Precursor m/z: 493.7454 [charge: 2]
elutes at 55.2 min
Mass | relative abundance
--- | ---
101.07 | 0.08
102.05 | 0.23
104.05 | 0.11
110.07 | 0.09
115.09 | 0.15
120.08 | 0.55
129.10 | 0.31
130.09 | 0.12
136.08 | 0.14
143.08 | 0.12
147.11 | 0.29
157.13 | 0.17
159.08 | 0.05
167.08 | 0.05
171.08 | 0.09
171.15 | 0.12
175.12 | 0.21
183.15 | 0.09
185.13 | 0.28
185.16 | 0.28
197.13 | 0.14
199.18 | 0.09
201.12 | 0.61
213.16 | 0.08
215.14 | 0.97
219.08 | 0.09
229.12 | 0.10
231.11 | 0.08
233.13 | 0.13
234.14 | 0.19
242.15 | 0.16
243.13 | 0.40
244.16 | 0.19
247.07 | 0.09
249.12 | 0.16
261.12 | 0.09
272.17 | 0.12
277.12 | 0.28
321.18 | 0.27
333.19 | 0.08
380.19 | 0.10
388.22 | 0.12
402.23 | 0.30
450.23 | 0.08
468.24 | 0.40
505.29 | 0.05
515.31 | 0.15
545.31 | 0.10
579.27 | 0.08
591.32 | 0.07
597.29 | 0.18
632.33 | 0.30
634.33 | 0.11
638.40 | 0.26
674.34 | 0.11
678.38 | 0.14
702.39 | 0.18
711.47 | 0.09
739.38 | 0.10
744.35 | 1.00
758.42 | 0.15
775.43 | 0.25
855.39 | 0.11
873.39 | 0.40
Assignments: imm(E) 102.05 | imm(F) 120.08 | y1-H2O 129.10 | y1-NH3 130.09 | y1 147.11 | a2 215.14 | y2 234.14 | b2 243.13 | y3 321.18 | y4-H2O 450.23 | y4 468.24 | y5-H2O 579.27 | y5 597.29 | y6 744.35 | y7-H2O 855.39 | y7 873.39
Peptide call: LEFEFSSK, probability 99%
Modifications: none; Calculated monoisotopic mass: 985.4757 Da; Intensity explained: 44%; Cleavages seen: 7 of 7

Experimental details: The analysed material came from Vibrio cholerae O1 biovar El Tor str. N16961. The sample: material: cell lysate immunoprecipitate; genotype: wild type with SPA-tagged vcdP over-expression plasmid; treatment: anti-FLAG pull-down; medium: LB; time: mid-log phase. Proteolytic enzyme: trypsin. The peptide ions were fragmented by HCD; the mass spectrometer was Q Exactive Plus.